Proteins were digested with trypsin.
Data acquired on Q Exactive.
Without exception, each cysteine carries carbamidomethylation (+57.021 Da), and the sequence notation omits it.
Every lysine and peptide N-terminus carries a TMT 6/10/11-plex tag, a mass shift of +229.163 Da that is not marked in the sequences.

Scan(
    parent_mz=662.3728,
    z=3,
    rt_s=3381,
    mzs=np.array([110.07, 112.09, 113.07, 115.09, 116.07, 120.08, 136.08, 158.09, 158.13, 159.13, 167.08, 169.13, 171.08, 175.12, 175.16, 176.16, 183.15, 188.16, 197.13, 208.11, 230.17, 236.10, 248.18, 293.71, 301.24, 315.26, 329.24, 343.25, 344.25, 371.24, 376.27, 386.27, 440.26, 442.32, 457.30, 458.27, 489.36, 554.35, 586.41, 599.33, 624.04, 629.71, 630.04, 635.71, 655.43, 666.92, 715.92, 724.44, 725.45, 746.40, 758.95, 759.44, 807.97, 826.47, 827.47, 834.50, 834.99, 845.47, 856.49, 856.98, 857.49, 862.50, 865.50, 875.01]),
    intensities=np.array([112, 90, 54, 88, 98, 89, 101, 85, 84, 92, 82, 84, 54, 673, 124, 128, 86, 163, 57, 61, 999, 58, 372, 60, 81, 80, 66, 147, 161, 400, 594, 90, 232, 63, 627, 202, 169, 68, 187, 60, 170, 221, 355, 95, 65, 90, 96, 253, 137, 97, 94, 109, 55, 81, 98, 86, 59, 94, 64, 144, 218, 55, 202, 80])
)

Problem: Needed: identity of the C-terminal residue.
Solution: Arginine, i.e. R.

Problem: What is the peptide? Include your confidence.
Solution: RETFVLKDS[+79.9663]PVR, probability 98%

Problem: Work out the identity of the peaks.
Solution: 112.09 is R-NH3 immonium, 120.08 is F immonium, 158.09 is y_1-NH3, 175.12 is y_1, 230.17 is cleaved tag, 371.24 is y_3, 386.27 is b_1, 440.26 is y_4-H3PO4, 599.33 is b_3-NH3, 629.71 is p-H3PO4+++, 630.04 is p-H3PO4+++ isotope, 666.92 is b_7++, 715.92 is b_8-NH3++, 724.44 is b_8++, 746.40 is b_4-NH3, 758.95 is b_9-H3PO4++, 759.44 is b_9-H3PO4++ isotope, 834.50 is a_5, 845.47 is b_5-NH3, 862.50 is b_5

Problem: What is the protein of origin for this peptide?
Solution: Proline/serine-rich coiled-coil protein 1 (PSRC1, Q6PGN9), residues 114 to 125.